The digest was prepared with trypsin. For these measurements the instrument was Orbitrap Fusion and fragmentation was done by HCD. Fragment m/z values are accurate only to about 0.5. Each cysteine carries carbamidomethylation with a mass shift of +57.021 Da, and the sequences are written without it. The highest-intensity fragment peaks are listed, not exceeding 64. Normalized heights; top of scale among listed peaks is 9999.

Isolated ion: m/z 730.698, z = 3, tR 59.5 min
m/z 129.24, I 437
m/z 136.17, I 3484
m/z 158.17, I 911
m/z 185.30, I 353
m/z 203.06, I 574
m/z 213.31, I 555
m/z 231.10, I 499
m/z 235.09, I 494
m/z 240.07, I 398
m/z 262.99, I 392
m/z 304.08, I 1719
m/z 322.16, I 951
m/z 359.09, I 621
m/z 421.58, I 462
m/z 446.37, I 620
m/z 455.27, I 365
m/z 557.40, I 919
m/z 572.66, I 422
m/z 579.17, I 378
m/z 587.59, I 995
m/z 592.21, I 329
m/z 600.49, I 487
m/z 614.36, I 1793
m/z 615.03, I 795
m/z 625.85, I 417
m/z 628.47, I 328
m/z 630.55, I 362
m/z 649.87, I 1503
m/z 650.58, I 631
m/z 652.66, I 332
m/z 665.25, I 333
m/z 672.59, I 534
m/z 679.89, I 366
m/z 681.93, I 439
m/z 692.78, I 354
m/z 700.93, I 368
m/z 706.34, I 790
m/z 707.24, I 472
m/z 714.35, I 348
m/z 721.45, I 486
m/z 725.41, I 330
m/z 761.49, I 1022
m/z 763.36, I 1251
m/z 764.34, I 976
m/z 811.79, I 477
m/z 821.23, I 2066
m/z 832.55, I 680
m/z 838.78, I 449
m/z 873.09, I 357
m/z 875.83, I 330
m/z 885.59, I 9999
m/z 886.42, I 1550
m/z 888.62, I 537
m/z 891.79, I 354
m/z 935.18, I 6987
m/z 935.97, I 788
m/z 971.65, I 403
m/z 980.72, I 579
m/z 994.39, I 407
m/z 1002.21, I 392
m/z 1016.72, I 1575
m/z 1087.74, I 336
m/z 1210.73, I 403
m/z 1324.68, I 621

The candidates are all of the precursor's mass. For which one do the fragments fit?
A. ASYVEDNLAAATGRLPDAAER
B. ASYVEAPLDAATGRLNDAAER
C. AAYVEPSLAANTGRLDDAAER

ASYVEDNLAAATGRLPDAAER (A).

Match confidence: very high, 99%
Ions assigned: {"imm Y": 136.17, "y1-17": 158.17, "y2": 304.08, "b3": 322.16, "y4": 446.37, "y12(2+)": 614.36, "y13(2+)": 649.87, "b6": 665.25, "y14(2+)": 706.34, "b7-18": 761.49, "y15(2+)": 763.36, "y16(2+)": 821.23, "b17(2+)": 873.09, "y17(2+)": 885.59, "y18(2+)": 935.18, "y19(2+)": 1016.72}